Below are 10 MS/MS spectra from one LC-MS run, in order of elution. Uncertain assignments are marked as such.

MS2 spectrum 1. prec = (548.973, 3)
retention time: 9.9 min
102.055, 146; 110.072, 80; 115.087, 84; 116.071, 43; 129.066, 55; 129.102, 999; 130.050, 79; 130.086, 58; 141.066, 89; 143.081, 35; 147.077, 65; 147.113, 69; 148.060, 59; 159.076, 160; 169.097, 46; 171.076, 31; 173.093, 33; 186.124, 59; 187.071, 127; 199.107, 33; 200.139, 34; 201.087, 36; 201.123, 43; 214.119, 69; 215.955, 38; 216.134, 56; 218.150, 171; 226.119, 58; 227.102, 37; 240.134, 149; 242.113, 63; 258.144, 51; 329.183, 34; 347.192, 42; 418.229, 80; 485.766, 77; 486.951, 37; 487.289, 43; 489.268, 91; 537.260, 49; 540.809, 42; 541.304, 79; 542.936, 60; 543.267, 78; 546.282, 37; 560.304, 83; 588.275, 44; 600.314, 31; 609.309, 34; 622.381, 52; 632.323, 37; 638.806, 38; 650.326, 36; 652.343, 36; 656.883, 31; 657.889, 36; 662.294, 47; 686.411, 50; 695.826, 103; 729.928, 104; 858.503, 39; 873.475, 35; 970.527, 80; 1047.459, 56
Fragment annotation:
147.077 → y1
858.503 → y7
622.381 → y11++
657.889 → y12++
686.411 → y13++
729.928 → y14++
486.951 → y14+++
187.071 → b2
129.066 → y1-H2O
130.050 → y1-NH3
159.076 → a2
102.055 → Imm-E
487.289 → y14+++ isotope
Shortlist: {"GESGAGKTVNTKRVIQ": "90%"}
Bond coverage: 6 of 15

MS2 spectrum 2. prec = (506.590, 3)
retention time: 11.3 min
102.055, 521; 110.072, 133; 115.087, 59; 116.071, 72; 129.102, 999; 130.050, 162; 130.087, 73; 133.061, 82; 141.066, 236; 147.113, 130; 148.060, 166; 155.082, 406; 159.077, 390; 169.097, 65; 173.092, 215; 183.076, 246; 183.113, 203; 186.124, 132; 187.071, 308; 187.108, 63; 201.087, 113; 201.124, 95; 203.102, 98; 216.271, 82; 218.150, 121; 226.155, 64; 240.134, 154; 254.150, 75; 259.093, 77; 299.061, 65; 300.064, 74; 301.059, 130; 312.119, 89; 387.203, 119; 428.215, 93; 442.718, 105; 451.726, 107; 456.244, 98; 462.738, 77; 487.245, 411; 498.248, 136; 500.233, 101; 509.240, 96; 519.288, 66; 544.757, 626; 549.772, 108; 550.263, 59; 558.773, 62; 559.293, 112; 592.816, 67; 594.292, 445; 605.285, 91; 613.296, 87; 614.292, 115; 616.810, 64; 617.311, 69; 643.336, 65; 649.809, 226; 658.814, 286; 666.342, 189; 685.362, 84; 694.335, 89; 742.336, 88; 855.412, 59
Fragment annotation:
148.060 → y1
559.293 → y9++
616.810 → y10++
666.342 → y11++
187.071 → b2
685.362 → b6
130.050 → y1-H2O
259.093 → y2-H2O
159.077 → a2
102.055 → Imm-E
617.311 → y10++ isotope
Shortlist: {"GEVDRKLAEKDEE": "85%", "none of these": "15%"}
Bond coverage: 5 of 12

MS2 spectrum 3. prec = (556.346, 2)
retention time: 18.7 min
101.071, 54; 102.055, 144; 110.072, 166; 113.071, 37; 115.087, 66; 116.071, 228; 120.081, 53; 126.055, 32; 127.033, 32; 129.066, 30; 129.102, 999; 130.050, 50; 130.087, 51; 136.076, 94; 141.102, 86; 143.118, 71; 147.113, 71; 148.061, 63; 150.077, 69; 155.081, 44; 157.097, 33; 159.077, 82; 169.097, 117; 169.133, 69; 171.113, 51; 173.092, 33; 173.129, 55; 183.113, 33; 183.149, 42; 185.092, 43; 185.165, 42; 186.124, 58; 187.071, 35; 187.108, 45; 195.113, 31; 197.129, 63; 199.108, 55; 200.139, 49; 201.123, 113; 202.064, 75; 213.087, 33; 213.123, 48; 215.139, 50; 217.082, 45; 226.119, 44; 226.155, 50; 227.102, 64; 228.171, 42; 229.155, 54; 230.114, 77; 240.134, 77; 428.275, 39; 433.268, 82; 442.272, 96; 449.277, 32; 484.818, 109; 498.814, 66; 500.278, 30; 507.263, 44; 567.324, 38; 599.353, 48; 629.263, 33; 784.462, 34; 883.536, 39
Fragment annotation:
116.071 → y1
229.155 → y2
159.077 → b2
230.114 → b3
500.278 → b6
599.353 → b7
784.462 → b9
883.536 → b10
442.272 → b10++
498.814 → b11++
433.268 → b10-H2O++
Shortlist: {"TGAAKAVGKVIP": "90%"}
Bond coverage: 7 of 11
From protein: Glyceraldehyde-3-phosphate dehydrogenase (D7RF66)
Location: 209-220

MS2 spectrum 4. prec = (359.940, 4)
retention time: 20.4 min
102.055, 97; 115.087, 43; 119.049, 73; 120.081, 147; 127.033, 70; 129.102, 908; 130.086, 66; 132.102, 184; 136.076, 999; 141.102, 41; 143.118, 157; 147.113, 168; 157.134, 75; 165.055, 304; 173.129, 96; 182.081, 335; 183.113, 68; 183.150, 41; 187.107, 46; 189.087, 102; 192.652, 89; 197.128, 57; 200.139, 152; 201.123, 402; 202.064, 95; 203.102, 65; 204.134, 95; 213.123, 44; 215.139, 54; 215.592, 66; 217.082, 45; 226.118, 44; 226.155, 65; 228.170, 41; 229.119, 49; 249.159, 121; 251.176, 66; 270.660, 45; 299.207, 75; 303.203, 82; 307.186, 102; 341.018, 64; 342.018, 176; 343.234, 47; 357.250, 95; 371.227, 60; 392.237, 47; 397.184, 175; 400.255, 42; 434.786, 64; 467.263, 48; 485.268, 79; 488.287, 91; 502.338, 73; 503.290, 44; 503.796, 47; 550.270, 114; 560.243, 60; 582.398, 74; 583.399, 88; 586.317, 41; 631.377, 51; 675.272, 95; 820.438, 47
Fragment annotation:
147.113 → y1
204.134 → y2
303.203 → y3
502.338 → y5
631.377 → y6
129.102 → y1-H2O
130.086 → y1-NH3
187.107 → y2-NH3
307.186 → y6-H2O++
397.184 → b3-H2O
560.243 → b4-H2O
675.272 → b5-H2O
102.055 → a1
299.207 → internal AKV
136.076 → Imm-Y
Shortlist: {"EERYDLEAKVGK": "90%"}
Bond coverage: 5 of 11
From protein: Troponin I (B9VJM2)
Location: 73-84

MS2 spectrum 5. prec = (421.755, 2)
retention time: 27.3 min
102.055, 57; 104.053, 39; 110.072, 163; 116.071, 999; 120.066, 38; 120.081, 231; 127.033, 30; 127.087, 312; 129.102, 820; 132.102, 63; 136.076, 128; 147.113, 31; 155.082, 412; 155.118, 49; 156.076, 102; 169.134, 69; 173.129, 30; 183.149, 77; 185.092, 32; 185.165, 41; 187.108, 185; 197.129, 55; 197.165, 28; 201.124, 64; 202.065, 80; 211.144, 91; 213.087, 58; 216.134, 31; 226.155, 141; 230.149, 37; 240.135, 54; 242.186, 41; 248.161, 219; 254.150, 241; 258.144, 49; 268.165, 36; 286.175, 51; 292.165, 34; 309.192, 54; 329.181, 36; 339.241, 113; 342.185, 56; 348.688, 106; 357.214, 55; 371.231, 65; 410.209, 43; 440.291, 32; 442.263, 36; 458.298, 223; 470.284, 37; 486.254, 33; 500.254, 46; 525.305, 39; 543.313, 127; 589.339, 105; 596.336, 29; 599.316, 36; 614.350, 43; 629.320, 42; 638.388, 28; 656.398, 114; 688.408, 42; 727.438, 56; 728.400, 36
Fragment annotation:
116.071 → y1
187.108 → y2
258.144 → b2
371.231 → b3
543.313 → b5
656.398 → b6
727.438 → b7
240.135 → b2-H2O
525.305 → b5-H2O
638.388 → b6-H2O
230.149 → a2
268.165 → internal ITA-H2O
286.175 → internal ITA
357.214 → internal TALA
102.055 → Imm-E
Shortlist: {"KEITALAP": "90%"}
Bond coverage: 5 of 7

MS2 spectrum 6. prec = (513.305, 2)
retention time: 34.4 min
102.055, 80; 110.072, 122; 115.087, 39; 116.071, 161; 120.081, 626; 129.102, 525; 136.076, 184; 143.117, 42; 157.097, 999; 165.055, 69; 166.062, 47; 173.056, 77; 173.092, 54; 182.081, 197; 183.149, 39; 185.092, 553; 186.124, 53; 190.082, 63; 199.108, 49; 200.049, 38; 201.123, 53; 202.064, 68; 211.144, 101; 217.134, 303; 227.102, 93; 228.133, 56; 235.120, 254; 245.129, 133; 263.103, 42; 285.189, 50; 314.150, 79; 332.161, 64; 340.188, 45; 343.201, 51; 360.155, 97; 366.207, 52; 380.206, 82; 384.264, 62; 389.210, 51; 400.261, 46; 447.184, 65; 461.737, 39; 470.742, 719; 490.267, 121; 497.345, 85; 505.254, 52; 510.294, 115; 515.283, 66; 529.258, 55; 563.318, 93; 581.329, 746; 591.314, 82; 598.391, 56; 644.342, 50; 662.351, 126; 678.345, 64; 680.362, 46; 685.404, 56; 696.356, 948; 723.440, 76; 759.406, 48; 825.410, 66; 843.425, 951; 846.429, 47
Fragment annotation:
190.082 → y2
529.258 → y5
157.097 → b2
285.189 → b3
384.264 → b4
497.345 → b5
723.440 → b7
173.056 → y2-NH3
129.102 → a2
102.055 → Imm-E
Shortlist: {"VGKVIPELNG": "75%", "none of these": "25%"}

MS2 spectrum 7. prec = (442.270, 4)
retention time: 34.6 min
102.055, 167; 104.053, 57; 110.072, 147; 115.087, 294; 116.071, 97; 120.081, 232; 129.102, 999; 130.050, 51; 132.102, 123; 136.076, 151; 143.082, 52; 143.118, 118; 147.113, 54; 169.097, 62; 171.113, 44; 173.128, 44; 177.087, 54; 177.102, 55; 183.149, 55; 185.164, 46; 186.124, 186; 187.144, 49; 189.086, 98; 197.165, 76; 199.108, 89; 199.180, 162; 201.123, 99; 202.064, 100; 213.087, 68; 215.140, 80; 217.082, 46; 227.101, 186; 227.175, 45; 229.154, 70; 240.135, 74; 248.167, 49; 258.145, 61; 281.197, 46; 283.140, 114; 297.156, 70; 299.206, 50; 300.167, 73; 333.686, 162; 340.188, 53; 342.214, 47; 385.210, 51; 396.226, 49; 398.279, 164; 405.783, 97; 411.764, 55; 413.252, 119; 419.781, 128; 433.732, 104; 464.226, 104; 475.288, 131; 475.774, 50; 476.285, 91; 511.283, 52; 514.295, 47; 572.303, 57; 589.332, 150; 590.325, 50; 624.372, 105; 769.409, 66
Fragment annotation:
177.087 → y2
475.288 → y5
589.332 → y6
143.082 → b2
342.214 → b4
419.781 → b9++
201.123 → y4-NH3++
572.303 → y6-NH3
115.087 → a2
102.055 → Imm-E
Shortlist: {"AAKAVGKVIPELNGKLTG": "90%"}
Bond coverage: 6 of 17
From protein: Glyceraldehyde-3-phosphate dehydrogenase (D7RF66)
Location: 211-228

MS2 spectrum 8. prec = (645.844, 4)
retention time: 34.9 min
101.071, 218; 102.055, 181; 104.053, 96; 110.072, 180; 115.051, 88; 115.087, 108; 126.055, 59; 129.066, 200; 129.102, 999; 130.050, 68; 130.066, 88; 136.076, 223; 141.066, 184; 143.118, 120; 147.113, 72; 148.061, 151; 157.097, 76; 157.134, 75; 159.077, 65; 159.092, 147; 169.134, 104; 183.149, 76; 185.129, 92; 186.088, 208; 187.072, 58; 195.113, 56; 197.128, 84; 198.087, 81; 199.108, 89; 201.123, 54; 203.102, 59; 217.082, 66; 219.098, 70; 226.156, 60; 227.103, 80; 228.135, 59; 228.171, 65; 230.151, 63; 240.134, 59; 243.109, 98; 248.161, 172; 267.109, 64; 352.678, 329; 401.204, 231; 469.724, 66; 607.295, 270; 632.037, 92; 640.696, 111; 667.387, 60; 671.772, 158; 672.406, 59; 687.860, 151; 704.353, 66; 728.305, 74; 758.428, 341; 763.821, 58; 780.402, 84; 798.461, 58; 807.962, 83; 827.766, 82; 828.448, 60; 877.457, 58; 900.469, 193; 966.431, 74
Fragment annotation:
147.113 → y1
672.406 → y12++
758.428 → y14++
807.962 → y15++
827.766 → y23+++
157.097 → b2
966.431 → b9
129.102 → a2
101.071 → Imm-Q
102.055 → Imm-E
104.053 → Imm-M
136.076 → Imm-Y
Shortlist: {"VGMGQKDSYVGDEAQSKRGILTLK": "90%"}
Bond coverage: 6 of 23

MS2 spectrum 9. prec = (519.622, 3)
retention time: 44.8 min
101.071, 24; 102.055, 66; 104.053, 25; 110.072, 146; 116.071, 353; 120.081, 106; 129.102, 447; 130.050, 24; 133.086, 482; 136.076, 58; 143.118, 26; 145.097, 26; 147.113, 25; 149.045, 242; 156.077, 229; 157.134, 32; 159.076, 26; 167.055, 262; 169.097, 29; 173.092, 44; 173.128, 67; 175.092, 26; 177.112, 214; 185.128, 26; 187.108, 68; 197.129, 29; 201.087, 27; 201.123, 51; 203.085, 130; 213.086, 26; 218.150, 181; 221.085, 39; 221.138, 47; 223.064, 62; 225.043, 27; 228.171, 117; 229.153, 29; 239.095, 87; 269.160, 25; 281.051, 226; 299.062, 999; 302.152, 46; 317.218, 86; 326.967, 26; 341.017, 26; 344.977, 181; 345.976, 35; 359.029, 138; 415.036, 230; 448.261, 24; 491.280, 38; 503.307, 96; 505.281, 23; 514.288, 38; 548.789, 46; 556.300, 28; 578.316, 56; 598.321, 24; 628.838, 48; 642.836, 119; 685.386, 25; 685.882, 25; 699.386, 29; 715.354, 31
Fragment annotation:
116.071 → y1
187.108 → y2
185.128 → b2
715.354 → b6
685.882 → b12++
169.097 → y2-H2O
157.134 → a2
101.071 → Imm-Q
102.055 → Imm-E
104.053 → Imm-M
Shortlist: {"IADRMQKEITALAP": "65%", "none of these": "35%"}

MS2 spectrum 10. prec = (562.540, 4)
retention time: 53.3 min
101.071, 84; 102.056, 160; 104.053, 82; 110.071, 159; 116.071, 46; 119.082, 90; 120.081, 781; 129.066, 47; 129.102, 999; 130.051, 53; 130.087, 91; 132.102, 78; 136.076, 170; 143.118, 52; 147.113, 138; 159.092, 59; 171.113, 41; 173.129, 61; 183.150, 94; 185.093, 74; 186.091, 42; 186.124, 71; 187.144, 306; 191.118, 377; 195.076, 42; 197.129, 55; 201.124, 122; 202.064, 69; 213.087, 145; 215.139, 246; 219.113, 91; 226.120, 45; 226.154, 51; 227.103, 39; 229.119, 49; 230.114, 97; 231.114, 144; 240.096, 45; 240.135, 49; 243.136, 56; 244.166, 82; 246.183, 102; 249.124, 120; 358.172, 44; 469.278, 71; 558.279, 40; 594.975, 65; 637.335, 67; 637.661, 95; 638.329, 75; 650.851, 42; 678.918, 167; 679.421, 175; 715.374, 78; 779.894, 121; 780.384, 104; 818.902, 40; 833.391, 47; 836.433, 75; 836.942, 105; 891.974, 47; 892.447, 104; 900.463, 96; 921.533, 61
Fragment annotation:
147.113 → y1
246.183 → y2
650.851 → y10++
715.374 → y11++
779.894 → y12++
836.433 → y13++
900.463 → y14++
219.113 → b2
129.102 → y1-H2O
130.087 → y1-NH3
191.118 → a2
558.279 → precursor-NH3++++
358.172 → internal TQQ
101.071 → Imm-Q
102.056 → Imm-E
110.071 → Imm-H
120.081 → Imm-F
836.942 → y13++ isotope
Shortlist: {"AFTQQIEEFKRHVEEEVK": "90%"}
Bond coverage: 8 of 17

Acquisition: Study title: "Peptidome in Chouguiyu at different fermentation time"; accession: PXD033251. Sample: Siniperca chuatsi. Sample details: material: fermented fish (Chouguiyu); treatment: spontaneous fermentation; time: 8 days fermentation; extract: peptide extract (0.01 M HCl, ethanol deproteinised). Note that the peptides were measured with no protease digestion. MS2 spectra: HCD, acquired on Q Exactive HF.